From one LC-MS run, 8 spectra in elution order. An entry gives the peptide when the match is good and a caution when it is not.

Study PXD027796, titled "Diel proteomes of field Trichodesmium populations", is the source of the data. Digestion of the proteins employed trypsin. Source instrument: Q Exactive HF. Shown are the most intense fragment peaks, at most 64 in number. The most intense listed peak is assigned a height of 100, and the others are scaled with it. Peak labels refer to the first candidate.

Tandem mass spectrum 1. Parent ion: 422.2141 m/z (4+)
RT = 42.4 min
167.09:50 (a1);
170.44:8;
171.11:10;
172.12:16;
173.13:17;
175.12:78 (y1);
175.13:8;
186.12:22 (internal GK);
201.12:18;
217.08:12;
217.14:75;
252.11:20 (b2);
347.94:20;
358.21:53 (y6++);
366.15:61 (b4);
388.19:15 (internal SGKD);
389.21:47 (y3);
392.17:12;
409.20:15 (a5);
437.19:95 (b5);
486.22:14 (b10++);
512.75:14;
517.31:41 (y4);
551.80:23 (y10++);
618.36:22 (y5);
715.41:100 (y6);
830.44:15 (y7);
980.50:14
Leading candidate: [Carbamidomethyl]-HGGGAFSGKDPTKVDR [0.45]; alternatively H[Carbamidomethyl]GGGAFSGKDPTKVDR [0.25]

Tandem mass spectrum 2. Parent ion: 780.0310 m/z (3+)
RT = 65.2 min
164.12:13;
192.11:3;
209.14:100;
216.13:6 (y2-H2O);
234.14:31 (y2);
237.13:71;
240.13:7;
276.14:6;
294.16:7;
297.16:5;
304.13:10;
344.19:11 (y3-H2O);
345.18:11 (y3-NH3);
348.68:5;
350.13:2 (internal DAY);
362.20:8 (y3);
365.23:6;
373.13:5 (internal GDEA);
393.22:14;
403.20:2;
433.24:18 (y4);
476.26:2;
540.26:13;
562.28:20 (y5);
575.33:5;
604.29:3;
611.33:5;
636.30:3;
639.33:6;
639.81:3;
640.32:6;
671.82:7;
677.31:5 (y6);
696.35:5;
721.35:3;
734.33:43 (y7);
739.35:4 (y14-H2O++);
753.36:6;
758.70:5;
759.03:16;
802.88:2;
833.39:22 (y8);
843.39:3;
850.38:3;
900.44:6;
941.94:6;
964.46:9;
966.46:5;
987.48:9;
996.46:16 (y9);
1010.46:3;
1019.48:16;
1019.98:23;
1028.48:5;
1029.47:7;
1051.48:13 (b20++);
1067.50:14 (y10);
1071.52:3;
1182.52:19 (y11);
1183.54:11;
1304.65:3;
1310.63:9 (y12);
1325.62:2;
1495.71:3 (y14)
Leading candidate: HQGVMVGMGQKDAYVGDEAQSK picked at isotope +3 [0.80]; alternatively HQ[Deamidated]GVMVGMGQKDAYVGDEAQSK picked at isotope +2 [0.15]

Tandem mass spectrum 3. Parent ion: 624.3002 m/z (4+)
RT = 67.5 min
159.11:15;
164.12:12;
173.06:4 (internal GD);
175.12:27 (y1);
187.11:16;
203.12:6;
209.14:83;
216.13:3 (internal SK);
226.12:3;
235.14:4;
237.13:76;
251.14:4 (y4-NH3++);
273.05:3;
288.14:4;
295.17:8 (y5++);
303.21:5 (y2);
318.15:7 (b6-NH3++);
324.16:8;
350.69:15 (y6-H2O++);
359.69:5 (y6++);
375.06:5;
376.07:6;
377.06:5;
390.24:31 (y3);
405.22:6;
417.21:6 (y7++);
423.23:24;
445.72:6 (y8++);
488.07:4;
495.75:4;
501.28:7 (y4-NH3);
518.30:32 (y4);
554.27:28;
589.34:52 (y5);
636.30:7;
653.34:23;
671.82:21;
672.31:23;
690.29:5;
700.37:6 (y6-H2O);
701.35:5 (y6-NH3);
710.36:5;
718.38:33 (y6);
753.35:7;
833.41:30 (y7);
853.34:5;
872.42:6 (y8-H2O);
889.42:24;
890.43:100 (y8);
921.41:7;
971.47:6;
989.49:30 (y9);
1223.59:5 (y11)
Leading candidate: HQGVMVGMGQKDAYVGDEAQSKR picked at isotope +3 [0.50]; alternatively HQ[Deamidated]GVMVGMGQKDAYVGDEAQSKR picked at isotope +2 [0.25]; alternatively HQGVMVGMGQ[Deamidated]KDAYVGDEAQSKR picked at isotope +2 [0.15]

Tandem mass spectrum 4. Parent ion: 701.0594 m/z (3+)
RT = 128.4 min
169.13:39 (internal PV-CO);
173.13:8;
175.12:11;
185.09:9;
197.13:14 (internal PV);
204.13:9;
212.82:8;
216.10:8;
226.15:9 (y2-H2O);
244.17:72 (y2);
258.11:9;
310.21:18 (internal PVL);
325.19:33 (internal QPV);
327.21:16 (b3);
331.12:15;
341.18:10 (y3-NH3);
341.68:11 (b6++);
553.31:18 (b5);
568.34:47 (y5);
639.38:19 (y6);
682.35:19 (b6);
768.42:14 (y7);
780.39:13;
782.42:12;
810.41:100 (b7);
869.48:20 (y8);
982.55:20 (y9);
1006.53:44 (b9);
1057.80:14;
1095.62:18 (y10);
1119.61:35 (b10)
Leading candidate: RVAPEEQPVLLTEAPLNPK [0.99]
Mods: none
Formula: C94H157N25O29
Theoretical neutral mass: 2100.1579 Da
Matched intensity: 83%
Order not fixed by the main ion series: R1-A3, P4-E5, P8-V9, P15-N17, P18-K19

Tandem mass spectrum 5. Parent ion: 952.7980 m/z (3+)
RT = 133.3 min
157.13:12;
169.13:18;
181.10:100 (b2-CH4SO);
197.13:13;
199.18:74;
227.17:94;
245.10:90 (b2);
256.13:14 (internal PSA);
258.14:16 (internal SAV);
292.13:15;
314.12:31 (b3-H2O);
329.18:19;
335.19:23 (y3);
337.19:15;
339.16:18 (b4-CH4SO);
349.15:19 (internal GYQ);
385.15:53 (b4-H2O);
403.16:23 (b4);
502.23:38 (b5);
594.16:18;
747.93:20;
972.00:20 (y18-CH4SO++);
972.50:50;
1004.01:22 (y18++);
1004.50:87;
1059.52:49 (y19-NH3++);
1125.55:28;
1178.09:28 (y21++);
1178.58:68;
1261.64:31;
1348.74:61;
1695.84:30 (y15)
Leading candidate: M[Oxidation]PSAVGYQPTLGTEM[Oxidation]GELQERITSTK [0.30]; alternatively MP[Oxidation]SAVGYQPTLGTEM[Oxidation]GELQERITSTK [0.05]

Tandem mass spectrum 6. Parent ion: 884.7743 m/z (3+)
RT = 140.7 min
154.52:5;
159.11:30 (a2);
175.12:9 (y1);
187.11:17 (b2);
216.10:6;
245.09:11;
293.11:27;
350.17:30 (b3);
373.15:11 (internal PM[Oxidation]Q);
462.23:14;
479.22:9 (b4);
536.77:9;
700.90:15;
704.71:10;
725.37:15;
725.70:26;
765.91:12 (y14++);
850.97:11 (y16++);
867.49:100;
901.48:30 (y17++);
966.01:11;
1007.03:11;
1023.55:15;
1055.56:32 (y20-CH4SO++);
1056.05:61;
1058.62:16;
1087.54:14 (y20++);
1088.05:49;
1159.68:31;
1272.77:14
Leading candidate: SVYEPM[Oxidation]QTGITAIDSM[Oxidation]IPIGRGQR [0.25]; alternatively SVYEP[Oxidation]MQTGITAIDSM[Oxidation]IPIGRGQR [0.05]

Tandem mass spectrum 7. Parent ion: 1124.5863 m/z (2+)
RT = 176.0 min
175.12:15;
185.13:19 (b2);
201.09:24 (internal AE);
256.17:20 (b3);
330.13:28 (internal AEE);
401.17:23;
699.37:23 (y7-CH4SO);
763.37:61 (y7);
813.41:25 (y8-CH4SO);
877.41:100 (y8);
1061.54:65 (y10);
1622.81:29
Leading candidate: AIAEELGLNYIAINGPEVM[Oxidation]SK [0.35]; alternatively AIAEELGLNYIAINGP[Oxidation]EVMSK [0.05]

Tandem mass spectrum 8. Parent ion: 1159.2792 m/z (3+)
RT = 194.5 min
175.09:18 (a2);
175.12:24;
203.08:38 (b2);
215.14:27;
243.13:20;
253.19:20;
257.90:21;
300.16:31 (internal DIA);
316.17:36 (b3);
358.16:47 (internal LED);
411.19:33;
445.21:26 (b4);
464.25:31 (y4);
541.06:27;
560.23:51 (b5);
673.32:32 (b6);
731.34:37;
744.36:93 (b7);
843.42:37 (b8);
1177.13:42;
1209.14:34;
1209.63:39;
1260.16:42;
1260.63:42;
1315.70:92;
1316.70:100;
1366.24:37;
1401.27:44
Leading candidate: AMLEDIAVLTGGQVITEDAGLKLESTKLDM[Oxidation]LGK [0.65]; alternatively AMLEDIAVLTGGQVITEDAGLKLENAKLDM[Oxidation]LGK picked at isotope +3 [0.15]; alternatively AMLEDIAVLTGGQVITEDAGLKLEN[Deamidated]AKLDM[Oxidation]LGK picked at isotope +2 [0.05]